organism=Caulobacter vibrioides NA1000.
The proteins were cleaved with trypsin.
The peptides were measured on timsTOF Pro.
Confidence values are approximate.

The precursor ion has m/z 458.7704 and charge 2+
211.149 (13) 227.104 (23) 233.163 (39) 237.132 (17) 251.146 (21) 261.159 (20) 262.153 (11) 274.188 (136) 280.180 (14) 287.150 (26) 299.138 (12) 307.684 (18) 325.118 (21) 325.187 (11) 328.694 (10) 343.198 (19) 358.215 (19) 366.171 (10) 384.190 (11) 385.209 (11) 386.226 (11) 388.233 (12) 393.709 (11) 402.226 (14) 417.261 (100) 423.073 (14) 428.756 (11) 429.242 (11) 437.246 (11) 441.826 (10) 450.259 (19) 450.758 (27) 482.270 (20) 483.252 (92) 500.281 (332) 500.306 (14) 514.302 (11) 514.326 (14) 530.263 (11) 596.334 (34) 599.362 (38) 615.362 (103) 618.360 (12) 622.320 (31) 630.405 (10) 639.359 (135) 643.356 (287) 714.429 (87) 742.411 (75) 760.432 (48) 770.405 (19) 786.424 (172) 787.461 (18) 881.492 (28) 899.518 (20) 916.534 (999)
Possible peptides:
- LFRPEVR, firm, 98%
Mods: none; Molecular formula: C42H69N13O10; Share of listed intensity explained: 80%; Precursor neutral mass: 915.526 Da; Order taken from the database: P4-E5
Matched peaks:
211.149 (13) [unknown] 227.104 (23) [int PE] 233.163 (39) [a2] 237.132 (17) [unknown] 251.146 (21) [unknown] 261.159 (20) [b2] 262.153 (11) [unknown] 274.188 (136) [y2] 280.180 (14) [unknown] 287.150 (26) [unknown] 299.138 (12) [unknown] 307.684 (18) [unknown] 325.118 (21) [unknown] 325.187 (11) [unknown] 328.694 (10) [y5^2] 343.198 (19) [unknown] 358.215 (19) [unknown] 366.171 (10) [unknown] 384.190 (11) [unknown] 385.209 (11) [unknown] 386.226 (11) [unknown] 388.233 (12) [unknown] 393.709 (11) [y6-17^2] 402.226 (14) [y6^2] 417.261 (100) [b3] 423.073 (14) [unknown] 428.756 (11) [unknown] 429.242 (11) [unknown] 437.246 (11) [unknown] 441.826 (10) [unknown] 450.259 (19) [parent-17^2] 450.758 (27) [unknown] 482.270 (20) [y4-18] 483.252 (92) [y4-17] 500.281 (332) [y4] 500.306 (14) [unknown] 514.302 (11) [unknown] 514.326 (14) [unknown] 530.263 (11) [unknown] 596.334 (34) [unknown] 599.362 (38) [unknown] 615.362 (103) [a5] 618.360 (12) [unknown] 622.320 (31) [unknown] 630.405 (10) [unknown] 639.359 (135) [y5-17] 643.356 (287) [b5] 714.429 (87) [a6] 742.411 (75) [b6] 760.432 (48) [unknown] 770.405 (19) [unknown] 786.424 (172) [y6-17] 787.461 (18) [unknown] 881.492 (28) [unknown] 899.518 (20) [unknown] 916.534 (999) [parent]